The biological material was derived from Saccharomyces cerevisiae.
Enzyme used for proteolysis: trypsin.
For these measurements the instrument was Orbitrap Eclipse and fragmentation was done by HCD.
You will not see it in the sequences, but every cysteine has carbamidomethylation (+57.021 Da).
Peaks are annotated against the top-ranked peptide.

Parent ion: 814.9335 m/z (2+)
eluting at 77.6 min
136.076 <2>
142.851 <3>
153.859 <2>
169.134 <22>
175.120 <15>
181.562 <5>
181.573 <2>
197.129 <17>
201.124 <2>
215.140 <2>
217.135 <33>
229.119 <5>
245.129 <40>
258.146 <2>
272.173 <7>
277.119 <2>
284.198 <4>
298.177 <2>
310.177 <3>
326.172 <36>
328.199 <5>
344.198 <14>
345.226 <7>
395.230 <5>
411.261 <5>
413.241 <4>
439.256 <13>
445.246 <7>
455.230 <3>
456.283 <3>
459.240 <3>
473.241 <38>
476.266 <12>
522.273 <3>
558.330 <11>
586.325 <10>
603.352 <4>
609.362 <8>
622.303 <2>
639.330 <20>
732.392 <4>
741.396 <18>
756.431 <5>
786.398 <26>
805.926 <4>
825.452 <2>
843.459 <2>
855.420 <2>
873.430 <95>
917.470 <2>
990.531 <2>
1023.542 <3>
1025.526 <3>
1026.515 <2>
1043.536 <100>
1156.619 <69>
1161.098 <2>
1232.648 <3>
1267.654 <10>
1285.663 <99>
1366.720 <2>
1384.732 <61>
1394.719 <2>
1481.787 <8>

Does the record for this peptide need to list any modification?
Yes, acetylation on K6 and acetylation on K11.

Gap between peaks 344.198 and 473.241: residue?
The step is 129.043; glutamate (E) has residue mass 129.043 and matches it.

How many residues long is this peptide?
12 residues in total.

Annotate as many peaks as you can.
y1 +R 175.120 | y2 +K(+42.01) 345.226 | y3 +M 476.266 | y4 +Y 639.330 | y5 +F 786.398 | y6 +S 873.430 | y7 +K(+42.01) 1043.536 | y7 2+ 522.273 | y8 +I 1156.619 | y9 +E 1285.663 | y10 +V 1384.732 | y11 +P 1481.787 | y11 2+ 741.396 | b2 +FP 245.129 | b3 +V 344.198 | b4 +E 473.241 | b5 +I 586.325 | b6 +K(+42.01) 756.431 | b7 +S 843.459 | b8 +F 990.531 | y2-NH3 328.199 | y3-NH3 459.240 | y4-NH3 622.303 | y6-H2O 855.420 | y7-H2O 1025.526 | y7-NH3 1026.515 | y9-H2O 1267.654 | y10-H2O 1366.720 | y11-H2O 2+ 732.392 | b4-H2O 455.230 | b7-H2O 825.452 | a2 217.135 | a4 445.246 | a5 558.330 | parent-H2O 2+ 805.926 | internal-PV-CO 169.134 | internal-PV 197.129 | internal-VE-CO 201.124 | internal-VE 229.119 | internal-K(+42.01)S 258.146 | internal-IK(+42.01) 284.198 | internal-PVE 326.172 | internal-EIK(+42.01)-H2O 395.230 | internal-EIK(+42.01) 413.241 | internal-PVEI 439.256 | internal-PVEIK(+42.01) 609.362 | imm Y 136.076

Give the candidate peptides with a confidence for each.
FPVEIK(+42.01)SFYMK(+42.01)R [good]

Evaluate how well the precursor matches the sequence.
Calc. m/z 814.9289, error +5.7 ppm.